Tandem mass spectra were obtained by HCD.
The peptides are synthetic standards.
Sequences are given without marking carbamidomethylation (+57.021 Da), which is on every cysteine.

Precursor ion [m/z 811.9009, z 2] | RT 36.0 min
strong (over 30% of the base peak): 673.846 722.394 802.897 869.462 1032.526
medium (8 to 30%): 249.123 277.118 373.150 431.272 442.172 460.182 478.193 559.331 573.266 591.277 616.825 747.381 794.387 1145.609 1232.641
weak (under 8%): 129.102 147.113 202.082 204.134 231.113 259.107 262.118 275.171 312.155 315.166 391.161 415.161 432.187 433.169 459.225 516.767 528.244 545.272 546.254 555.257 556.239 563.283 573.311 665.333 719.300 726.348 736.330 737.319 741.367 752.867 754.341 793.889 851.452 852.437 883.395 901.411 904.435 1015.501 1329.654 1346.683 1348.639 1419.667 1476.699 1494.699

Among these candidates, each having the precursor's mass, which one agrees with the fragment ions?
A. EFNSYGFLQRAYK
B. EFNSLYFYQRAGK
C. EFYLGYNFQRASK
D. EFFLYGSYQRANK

B (EFNSLYFYQRAGK). Matched b and y ions per candidate: 12 for A, 25 for B, 6 for C and 6 for D.

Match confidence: confident
Assigned peaks: y1-H2O at 129.102 | y1 at 147.113 | NS internal at 202.082 | y2 at 204.134 | a2 at 249.123 | b2-H2O at 259.107 | FN internal at 262.118 | y3 at 275.171 | b2 at 277.118 | NSL internal at 315.166 | b3-H2O at 373.150 | b3 at 391.161 | y4 at 431.272 | b4-H2O at 460.182 | b4 at 478.193 | y8^2+ at 516.767 | y5 at 559.331 | a5 at 563.283 | b5-H2O at 573.266 | y9^2+ at 573.311 | b5 at 591.277 | y10^2+ at 616.825 | y11-NH3^2+ at 665.333 | y11^2+ at 673.846 | y6 at 722.394 | a6 at 726.348 | b6-H2O at 736.330 | b6-NH3 at 737.319 | y12^2+ at 747.381 | b6 at 754.341 | precursor-H2O^2+ at 802.897 | y7-NH3 at 852.437 | y7 at 869.462 | b7-H2O at 883.395 | b7 at 901.411 | y8-NH3 at 1015.501 | y8 at 1032.526 | y9 at 1145.609 | y10 at 1232.641 | y11-NH3 at 1329.654 | y11 at 1346.683 | b10 at 1348.639 | b11 at 1419.667 | b12 at 1476.699